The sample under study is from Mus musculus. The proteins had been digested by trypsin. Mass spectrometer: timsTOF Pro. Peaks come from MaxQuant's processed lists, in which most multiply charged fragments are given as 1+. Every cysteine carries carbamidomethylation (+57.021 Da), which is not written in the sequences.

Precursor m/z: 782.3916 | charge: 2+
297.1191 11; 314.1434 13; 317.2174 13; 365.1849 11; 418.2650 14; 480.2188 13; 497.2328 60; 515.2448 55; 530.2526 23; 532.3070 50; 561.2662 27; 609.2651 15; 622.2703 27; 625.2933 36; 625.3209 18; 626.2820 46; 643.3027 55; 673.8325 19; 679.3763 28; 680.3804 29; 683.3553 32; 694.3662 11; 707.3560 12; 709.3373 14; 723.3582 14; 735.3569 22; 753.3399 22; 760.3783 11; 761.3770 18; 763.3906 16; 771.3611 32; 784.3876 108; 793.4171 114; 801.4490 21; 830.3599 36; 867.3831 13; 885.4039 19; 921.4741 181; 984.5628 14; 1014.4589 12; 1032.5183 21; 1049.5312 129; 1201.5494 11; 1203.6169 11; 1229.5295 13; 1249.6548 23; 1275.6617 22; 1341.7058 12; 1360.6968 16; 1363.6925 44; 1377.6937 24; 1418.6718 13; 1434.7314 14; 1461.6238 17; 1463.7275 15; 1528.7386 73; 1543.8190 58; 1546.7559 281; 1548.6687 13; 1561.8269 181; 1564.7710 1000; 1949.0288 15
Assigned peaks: y8 = 921.4741, y9 = 1049.5312, y7 = 793.4171, b4-H2O = 497.2328, b4 = 515.2448, b5 = 643.3027, y5 = 532.3070, b5-NH3 = 626.2820, y11 = 1363.6925, b5-H2O = 625.2933, b6 = 771.3611, y6 = 679.3763, y10 = 1249.6548, y11-NH3++ = 673.8325, b7 = 885.4039, y4 = 418.2650, y12 = 1434.7314, b12++ = 709.3373, y3 = 317.2174, b8-H2O = 1014.4589, b3-H2O = 297.1191
First choice: EANK(lac)QQNFNTGIK (0.75)
Precursor neutral mass: 1562.769 Da